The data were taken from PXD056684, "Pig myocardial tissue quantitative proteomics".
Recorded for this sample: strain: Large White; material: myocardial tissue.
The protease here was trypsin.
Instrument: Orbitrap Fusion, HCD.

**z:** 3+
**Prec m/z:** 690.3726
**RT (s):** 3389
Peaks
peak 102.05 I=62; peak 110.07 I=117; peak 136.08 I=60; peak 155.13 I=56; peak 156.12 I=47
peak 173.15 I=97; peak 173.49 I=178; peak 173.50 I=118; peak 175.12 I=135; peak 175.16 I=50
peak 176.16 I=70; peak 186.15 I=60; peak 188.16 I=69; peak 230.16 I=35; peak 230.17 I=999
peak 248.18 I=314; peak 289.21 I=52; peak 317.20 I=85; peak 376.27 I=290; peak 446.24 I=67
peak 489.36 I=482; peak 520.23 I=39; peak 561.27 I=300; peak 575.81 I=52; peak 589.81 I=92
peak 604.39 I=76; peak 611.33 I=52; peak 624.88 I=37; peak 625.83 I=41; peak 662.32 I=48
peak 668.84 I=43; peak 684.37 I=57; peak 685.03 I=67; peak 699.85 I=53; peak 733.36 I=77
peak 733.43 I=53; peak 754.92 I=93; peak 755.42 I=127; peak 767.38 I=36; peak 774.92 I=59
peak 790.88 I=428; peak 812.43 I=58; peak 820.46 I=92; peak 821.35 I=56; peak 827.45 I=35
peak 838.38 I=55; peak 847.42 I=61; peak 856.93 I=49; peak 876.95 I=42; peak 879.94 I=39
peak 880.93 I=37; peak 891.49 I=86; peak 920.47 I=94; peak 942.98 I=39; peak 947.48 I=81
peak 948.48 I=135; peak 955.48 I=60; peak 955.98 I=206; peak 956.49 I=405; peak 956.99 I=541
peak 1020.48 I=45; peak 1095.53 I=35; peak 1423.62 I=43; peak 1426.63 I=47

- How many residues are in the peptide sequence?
  12 residues long.

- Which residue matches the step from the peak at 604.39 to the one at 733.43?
  Between the peaks lies a gap of 129.04, matching glutamate (E), for which the residue mass is 129.04.

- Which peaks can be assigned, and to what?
  230.17: tag ion
489.36: y2
790.88: b10^2
561.27: b3
376.27: y1
755.42: y9^2 isotope
754.92: y9^2
589.81: b6^2
820.46: y5
891.49: y6
317.20: b1
733.36: b9^2
604.39: y3
446.24: b2
102.05: imm. E
847.42: b11^2
812.43: y10^2
684.37: parent-18^3
821.35: b5
733.43: y4
289.21: a1
668.84: b8^2
876.95: y11^2
624.88: y7^2

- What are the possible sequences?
  (+229.16)-SEDEMK(+229.16)ASEDLK(+229.16) (99%)

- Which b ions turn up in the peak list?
  b1, b2, b3, b5, b6, b8, b9, b10 and b11.